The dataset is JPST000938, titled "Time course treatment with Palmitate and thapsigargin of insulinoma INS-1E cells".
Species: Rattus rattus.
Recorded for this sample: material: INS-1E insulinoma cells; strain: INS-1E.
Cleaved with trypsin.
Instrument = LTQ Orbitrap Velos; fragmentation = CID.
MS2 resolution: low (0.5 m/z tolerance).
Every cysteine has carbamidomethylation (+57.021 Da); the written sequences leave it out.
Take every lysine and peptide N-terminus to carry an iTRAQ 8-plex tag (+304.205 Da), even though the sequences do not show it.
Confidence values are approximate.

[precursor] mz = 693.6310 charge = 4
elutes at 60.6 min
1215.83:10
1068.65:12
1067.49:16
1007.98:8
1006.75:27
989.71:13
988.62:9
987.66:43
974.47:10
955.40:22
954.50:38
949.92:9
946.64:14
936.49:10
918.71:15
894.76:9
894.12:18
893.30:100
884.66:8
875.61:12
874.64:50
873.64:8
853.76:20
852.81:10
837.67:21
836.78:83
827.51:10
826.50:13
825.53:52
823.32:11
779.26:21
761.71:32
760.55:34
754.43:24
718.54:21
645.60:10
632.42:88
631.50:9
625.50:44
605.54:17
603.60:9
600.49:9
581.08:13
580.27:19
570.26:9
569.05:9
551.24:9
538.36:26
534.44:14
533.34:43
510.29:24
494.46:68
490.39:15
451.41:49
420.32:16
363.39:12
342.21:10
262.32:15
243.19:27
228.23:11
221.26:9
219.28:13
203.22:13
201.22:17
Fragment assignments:
y2+	262.32
y3+	363.39
y4+	510.29
y5+	625.50
y6+	754.43
y7+	825.53
y8+	954.50
y9+	1067.49
y11++	779.26
y12++	836.78
y13++	893.30
y14++	949.92
y15++	1006.75
b1+	420.32
b2+	533.34
b3+	632.42
b4+	760.55
b5+	874.64
b6+	987.66
b6++	494.46
b8+	1215.83
b12++	974.47
y8-H2O+	936.49
y7+ iso1	826.50
b5+ iso1	875.61
y8+ iso1	955.40
b6+ iso1	988.62
y9+ iso1	1068.65
Proposed sequence: DLVQNLLDGKIEAEDFTSR 99%
Modifications: only the fixed ones | Formula: C107[13C]14H199N31[15N]2O40 | Calculated monoisotopic mass: 2770.4962 Da | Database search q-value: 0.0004 | Precursor neutral mass: 2770.495 Da